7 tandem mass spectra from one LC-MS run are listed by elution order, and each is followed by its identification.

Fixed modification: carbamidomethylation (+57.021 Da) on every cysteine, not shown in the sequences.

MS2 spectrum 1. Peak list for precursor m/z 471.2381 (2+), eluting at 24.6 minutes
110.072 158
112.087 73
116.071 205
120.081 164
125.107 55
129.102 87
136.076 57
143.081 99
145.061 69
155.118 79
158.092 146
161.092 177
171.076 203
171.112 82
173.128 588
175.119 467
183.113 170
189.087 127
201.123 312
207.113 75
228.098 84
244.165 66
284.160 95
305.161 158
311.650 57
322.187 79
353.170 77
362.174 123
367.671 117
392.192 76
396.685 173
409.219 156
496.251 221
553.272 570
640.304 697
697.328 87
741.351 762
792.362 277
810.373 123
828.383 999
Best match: ISTSGSSFR (99%)
Monoisotopic mass: 940.4614 Da
Intensity explained: 79%
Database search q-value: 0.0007
Peptide ends: one end was not made by the enzyme
Explained peaks: 828.38 is y_8, 741.35 is y_7, 640.30 is y_6, 173.13 is a_2, 553.27 is y_5, 175.12 is y_1, 201.12 is b_2, 496.25 is y_4, 171.08 is int(ST-H2O), 161.09 is int(ST-CO), 183.11 is b_2-H2O, 120.08 is imm. F, 305.16 is y_2-NH3, 409.22 is y_3, 158.09 is y_1-NH3, 189.09 is int(ST), 810.37 is y_8-H2O, 362.17 is y_7-H2O++, 284.16 is b_3-H2O, 322.19 is y_2, 392.19 is y_3-NH3, 112.09 is imm. R-NH3, 145.06 is int(SG), 311.65 is y_6-H2O++

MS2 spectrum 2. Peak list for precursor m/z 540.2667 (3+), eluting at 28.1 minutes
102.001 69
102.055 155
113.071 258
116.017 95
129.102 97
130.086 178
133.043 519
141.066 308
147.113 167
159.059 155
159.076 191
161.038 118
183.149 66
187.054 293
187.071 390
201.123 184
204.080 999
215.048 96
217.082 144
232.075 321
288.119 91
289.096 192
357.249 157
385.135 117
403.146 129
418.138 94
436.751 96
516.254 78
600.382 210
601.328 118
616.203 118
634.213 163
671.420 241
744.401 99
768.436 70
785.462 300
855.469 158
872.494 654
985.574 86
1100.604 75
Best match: CAGETDISNASRPIK (99%)
Monoisotopic mass: 1617.7781 Da
Intensity explained: 82%
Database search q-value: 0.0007
Peptide ends: one end was not made by the enzyme
Explained peaks: 204.08 is a_2, 872.49 is y_8, 133.04 is a_1, 187.07 is int(GE), 232.08 is b_2, 141.07 is int(AS-H2O), 785.46 is y_7, 671.42 is y_6, 600.38 is y_5, 289.10 is b_3, 159.08 is int(AS), 201.12 is int(IS), 130.09 is y_1-NH3, 147.11 is y_1, 634.21 is b_6, 855.47 is y_8-NH3, 357.25 is y_3, 102.06 is imm. E, 217.08 is int(TD), 403.15 is int(GETD), 601.33 is y_11++, 616.20 is b_6-H2O, 129.10 is y_1-H2O, 436.75 is y_8++, 418.14 is b_4, 288.12 is int(GET), 985.57 is y_9, 1100.60 is y_10, 768.44 is y_7-NH3

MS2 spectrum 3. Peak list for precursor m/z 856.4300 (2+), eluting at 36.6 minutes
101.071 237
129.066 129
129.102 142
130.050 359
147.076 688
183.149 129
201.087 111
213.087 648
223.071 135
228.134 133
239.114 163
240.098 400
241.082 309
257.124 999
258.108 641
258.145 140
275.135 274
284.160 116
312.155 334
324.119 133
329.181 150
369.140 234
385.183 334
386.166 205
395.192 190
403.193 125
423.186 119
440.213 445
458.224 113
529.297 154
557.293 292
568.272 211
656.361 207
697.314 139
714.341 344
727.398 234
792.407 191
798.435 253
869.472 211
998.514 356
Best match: KEEAVVAAAEPDVQQQ (99%)
Monoisotopic mass: 1710.8424 Da
Intensity explained: 78%
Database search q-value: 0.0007
Peptide ends: one end was not made by the enzyme
Explained peaks: 257.12 is y_2-H2O, 147.08 is y_1, 213.09 is int(PD), 258.11 is y_2-NH3, 440.21 is b_4-H2O, 130.05 is y_1-NH3, 998.51 is b_10, 714.34 is y_6, 385.18 is y_3-H2O, 312.16 is int(PDV), 557.29 is b_5, 275.14 is y_2, 798.44 is b_8, 101.07 is imm. Q, 727.40 is b_7, 568.27 is int(PDVQQ), 869.47 is b_9, 656.36 is b_6, 386.17 is y_3-NH3, 529.30 is a_5, 258.15 is b_2, 697.31 is y_6-NH3, 228.13 is int(VQ), 129.07 is y_1-H2O, 403.19 is y_3, 458.22 is b_4, 201.09 is int(EA)

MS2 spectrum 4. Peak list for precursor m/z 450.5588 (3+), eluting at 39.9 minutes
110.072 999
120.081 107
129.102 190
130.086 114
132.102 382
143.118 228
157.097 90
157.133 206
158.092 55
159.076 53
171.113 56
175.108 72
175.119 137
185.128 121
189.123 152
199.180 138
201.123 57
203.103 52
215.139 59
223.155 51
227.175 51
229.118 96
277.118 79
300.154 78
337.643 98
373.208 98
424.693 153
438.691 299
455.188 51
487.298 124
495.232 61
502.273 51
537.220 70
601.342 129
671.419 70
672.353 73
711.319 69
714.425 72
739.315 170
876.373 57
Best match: TTHDFHHIATGL (99%)
Monoisotopic mass: 1348.6524 Da
Intensity explained: 57%
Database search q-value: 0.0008
Peptide ends: one end was not made by the enzyme
Explained peaks: 110.07 is imm. H, 132.10 is y_1, 438.69 is b_7++, 157.13 is int(IA-CO), 739.32 is b_6, 189.12 is y_2, 185.13 is int(IA), 120.08 is imm. F, 175.11 is a_2, 537.22 is int(HDFH), 711.32 is a_6, 495.23 is b_8++, 876.37 is b_7, 171.11 is y_2-H2O, 159.08 is int(TG), 203.10 is b_2, 455.19 is b_4

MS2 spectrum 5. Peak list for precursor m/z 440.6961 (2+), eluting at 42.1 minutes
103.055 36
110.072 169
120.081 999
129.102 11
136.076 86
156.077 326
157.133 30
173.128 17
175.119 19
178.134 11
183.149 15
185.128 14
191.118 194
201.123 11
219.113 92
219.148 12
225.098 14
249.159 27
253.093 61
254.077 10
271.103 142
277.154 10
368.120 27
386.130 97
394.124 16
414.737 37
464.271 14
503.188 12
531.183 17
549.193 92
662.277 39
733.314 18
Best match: FALYDDH (99%)
Monoisotopic mass: 879.3763 Da
Intensity explained: 92%
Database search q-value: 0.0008
Peptide ends: one end was not made by the enzyme
Explained peaks: 120.08 is imm. F, 156.08 is y_1, 191.12 is a_2, 110.07 is imm. H, 271.10 is y_2, 386.13 is y_3, 549.19 is y_4, 219.11 is b_2, 136.08 is imm. Y, 253.09 is y_2-H2O, 662.28 is y_5, 157.13 is int(AL-CO), 249.16 is int(LY-CO), 368.12 is y_3-H2O, 733.31 is y_6, 531.18 is y_4-H2O, 394.12 is int(YDD), 185.13 is int(AL), 277.15 is int(LY)

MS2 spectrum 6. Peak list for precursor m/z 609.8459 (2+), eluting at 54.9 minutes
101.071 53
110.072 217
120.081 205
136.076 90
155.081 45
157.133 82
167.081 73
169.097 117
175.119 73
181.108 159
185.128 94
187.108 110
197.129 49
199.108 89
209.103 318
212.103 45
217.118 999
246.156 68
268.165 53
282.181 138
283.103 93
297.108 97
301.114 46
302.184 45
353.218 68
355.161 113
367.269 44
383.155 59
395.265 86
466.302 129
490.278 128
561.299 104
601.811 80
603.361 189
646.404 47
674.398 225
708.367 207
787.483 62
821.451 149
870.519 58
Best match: HAPALLALTNPT (99%)
Monoisotopic mass: 1217.6768 Da
Intensity explained: 65%
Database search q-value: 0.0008
Peptide ends: one end was not made by the enzyme
Explained peaks: 217.12 is y_2, 209.10 is b_2, 674.40 is b_7, 110.07 is imm. H, 603.36 is b_6, 181.11 is a_2, 282.18 is int(PAL), 466.30 is int(PALLA), 490.28 is b_5, 169.10 is int(AP), 185.13 is int(AL), 199.11 is y_2-H2O, 395.27 is int(PALL), 157.13 is int(AL-CO), 353.22 is int(APAL), 787.48 is b_8, 870.52 is b_9-H2O, 646.40 is a_7, 302.18 is b_6++, 212.10 is int(NP)

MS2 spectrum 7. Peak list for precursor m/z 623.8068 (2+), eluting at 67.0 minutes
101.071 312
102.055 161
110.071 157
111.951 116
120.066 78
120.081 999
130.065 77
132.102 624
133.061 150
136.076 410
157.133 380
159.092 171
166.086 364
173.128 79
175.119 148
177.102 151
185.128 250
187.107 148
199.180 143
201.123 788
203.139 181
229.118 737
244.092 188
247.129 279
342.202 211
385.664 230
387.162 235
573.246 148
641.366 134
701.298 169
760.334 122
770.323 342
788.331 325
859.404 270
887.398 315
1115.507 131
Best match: RDDWQSVLDL (99%)
Monoisotopic mass: 1245.5990 Da
Intensity explained: 49%
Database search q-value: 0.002
Peptide ends: one end was not made by the enzyme
Explained peaks: 229.12 is y_2-H2O, 132.10 is y_1, 770.32 is b_6-H2O, 788.33 is b_6, 887.40 is b_7, 101.07 is imm. Q, 247.13 is y_2, 859.40 is a_7, 387.16 is b_3, 385.66 is b_6-H2O++, 342.20 is y_3-H2O, 159.09 is imm. W, 701.30 is b_5, 187.11 is int(SV), 573.25 is b_4, 1115.51 is b_9, 760.33 is a_6

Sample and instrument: Sample origin: Synechococcus elongatus PCC 7942 = FACHB-805. Experimental condition: strain: PCC 7942; material: isolated thylakoid membranes; genotype: wild type; medium: BG11; treatment: growth light (40 µmol photons m-2 s-1); time: 14 days. Enzyme: trypsin. Mass spectrometer: Q Exactive.